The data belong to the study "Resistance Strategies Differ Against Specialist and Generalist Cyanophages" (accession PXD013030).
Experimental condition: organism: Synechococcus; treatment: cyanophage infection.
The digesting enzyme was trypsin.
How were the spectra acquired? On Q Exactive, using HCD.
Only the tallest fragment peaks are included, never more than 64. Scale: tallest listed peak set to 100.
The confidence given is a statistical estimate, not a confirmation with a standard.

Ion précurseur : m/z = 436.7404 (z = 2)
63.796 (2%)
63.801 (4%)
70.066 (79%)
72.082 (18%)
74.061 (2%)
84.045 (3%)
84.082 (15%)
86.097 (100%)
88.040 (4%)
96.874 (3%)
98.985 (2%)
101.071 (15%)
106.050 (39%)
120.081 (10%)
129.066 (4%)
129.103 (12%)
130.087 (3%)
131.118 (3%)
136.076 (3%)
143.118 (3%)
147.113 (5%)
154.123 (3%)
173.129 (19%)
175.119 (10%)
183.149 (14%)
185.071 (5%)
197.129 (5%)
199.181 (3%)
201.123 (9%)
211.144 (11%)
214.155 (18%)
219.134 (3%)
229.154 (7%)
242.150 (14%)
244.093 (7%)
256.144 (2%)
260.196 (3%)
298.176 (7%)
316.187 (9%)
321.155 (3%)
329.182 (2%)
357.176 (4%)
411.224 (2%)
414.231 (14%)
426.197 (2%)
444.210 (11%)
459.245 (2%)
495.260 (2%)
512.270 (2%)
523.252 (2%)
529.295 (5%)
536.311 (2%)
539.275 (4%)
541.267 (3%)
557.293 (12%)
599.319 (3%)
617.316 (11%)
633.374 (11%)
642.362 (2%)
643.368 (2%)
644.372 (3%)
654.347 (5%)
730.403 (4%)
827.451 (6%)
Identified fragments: y1 +S (106.050), y2 +L (219.134), y3 +P (316.187), b2 +SL (201.123), b3 +Q (329.182), b4 +D (444.210), b5 +L (557.293), b6 +P (654.347), y1-H2O (88.040), y3-H2O (298.176), b4-H2O (426.197), a2 (173.129), a5 (529.295), int(LP-CO) (183.149), int(LP) (211.144), int(LQ-CO) (214.155), int(LQ) (242.150), int(QD) (244.093), int(LQD) (357.176), Imm-P (70.066), Imm-Q-NH3 (84.045), Imm-L/I (86.097), Imm-Q (101.071)
Interpretation: SLQDLPLS - 0.99
Calculated mass: 871.4651 Da
Intensity explained: 65%
Bonds covered: 6 of 7
Residues the ladder does not order: S1-L2